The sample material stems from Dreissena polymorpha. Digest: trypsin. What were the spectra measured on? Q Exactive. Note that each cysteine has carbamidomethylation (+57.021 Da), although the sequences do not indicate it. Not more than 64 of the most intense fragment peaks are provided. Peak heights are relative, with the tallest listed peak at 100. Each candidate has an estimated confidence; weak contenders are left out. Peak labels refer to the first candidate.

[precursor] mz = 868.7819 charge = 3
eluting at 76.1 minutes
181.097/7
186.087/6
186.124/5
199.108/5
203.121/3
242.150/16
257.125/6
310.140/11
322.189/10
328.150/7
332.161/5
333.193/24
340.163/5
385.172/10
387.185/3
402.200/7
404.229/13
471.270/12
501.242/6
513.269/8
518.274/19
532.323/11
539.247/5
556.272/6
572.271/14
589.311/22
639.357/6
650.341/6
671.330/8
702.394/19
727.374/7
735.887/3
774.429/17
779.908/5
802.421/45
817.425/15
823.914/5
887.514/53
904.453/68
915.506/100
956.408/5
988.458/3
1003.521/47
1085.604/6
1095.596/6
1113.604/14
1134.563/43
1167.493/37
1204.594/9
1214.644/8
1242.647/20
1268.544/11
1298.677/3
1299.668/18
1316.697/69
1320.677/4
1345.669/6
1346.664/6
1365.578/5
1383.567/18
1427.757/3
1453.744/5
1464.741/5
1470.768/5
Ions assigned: no ion series assigned
Peptide: no peptide assigned